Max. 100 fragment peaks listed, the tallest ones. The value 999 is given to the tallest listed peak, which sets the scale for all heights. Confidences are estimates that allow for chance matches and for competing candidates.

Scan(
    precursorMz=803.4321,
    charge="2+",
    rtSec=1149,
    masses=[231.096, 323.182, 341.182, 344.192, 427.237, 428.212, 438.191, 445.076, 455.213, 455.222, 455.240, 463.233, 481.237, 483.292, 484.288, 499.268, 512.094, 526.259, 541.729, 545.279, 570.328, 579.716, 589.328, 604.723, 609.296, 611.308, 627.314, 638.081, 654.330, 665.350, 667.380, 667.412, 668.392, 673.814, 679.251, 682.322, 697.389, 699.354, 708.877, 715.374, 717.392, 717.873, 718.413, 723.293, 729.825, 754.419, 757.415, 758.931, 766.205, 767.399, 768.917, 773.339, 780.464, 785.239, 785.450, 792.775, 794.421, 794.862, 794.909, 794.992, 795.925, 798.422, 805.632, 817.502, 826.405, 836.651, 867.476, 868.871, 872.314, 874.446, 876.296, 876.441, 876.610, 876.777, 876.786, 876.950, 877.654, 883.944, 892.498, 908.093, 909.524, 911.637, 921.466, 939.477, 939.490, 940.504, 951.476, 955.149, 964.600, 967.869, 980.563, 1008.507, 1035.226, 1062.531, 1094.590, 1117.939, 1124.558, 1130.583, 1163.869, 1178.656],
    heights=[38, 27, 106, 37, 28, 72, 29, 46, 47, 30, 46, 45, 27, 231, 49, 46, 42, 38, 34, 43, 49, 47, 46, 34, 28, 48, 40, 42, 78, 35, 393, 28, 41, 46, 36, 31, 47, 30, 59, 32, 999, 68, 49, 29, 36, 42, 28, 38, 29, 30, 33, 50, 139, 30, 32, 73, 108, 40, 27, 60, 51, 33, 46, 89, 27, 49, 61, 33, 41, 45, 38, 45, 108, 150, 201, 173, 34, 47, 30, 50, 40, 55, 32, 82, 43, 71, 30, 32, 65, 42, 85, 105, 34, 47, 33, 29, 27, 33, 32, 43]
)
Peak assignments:
341.18 → b4
428.21 → b5
455.22 → PASAQ internal
481.24 → b6-H2O
483.29 → y5
526.26 → PASAQA internal
570.33 → y6
609.30 → b7-H2O
627.31 → b7
667.38 → y7
708.88 → y15-NH3²⁺
717.39 → y15²⁺
780.46 → y8
794.42 → p-H2O²⁺
794.91 → p-NH3²⁺
826.41 → b9
939.49 → b10
1178.66 → y12
Best hit: ATPASAQAQLPSPPAAK 99%
Theoretical neutral mass: 1604.8522 Da
Error: -1.6 ppm
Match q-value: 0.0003
Observed mass: 1604.850 Da
Order taken from the database: A1-T2, P3-A4, A6-Q7, A8-Q9, P13-K17

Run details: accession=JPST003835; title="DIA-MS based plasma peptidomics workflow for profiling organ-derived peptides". The sample was obtained from Mus musculus. Sample details: material: muscle; extract: endogenous peptide extract. Enzyme field: none; sample not digested. Acquisition was done on timsTOF HT.